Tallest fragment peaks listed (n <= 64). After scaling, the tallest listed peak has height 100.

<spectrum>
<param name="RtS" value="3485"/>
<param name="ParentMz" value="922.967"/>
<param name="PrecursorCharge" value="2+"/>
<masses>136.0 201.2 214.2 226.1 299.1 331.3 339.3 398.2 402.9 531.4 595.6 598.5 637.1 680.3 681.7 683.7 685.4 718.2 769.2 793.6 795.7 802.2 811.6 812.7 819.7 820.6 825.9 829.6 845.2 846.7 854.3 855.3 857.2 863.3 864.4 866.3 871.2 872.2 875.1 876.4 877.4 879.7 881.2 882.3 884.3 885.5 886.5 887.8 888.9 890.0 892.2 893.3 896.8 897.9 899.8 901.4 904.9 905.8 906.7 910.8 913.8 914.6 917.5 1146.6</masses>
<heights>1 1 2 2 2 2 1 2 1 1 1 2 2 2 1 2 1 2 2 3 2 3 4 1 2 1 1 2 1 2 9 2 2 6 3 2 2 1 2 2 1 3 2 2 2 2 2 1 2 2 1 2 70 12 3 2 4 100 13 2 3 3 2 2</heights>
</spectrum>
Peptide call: [+57.0215]-AIGVLTSGGDAQGMNAAVR 40%
Neutral mass: 1843.919 Da
Ions assigned:
793.6	y17-H2O(2+)
913.8	prec-H2O(2+)

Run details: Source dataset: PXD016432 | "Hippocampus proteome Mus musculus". In terms of species, the sample is from Mus musculus. The peptides result from digestion with trypsin. How were the spectra acquired? On Orbitrap Fusion ETD, using HCD. Fragment masses are of low resolution, good to about 0.5 m/z.